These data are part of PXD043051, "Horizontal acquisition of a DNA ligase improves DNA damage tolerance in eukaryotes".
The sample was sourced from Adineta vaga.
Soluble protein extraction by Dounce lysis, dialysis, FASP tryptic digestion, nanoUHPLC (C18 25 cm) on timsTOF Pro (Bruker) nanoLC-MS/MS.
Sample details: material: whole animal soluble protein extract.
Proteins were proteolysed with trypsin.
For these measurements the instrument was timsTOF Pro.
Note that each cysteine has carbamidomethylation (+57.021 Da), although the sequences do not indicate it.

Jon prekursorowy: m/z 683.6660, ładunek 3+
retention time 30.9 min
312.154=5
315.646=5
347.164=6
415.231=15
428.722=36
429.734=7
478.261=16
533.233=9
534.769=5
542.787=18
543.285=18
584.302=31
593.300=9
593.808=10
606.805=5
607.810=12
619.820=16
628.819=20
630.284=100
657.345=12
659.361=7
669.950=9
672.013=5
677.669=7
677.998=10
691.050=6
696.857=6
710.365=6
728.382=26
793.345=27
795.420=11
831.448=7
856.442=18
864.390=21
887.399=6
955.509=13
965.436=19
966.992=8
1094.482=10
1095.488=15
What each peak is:
  347.164 y3
  533.233 y5
  630.284 y6
  315.646 y6++
  793.345 y7
  864.390 y8
  965.436 y9
  1094.482 y10
  657.345 b5
  728.382 b6
  856.442 b7
  428.722 b7++
  955.509 b8
  478.261 b8++
  542.787 b9++
  593.300 b10++
  628.819 b11++
  710.365 b12++
  584.302 b10-H2O++
  619.820 b11-H2O++
  677.669 parent-H2O+++
  677.998 parent-NH3+++
  543.285 b9++ M+1
Best match: RYH[+15.9949]ALAQVETAYPADGDR
Est. probability: 0.70
Not ruled out: another sequence or form - 0.30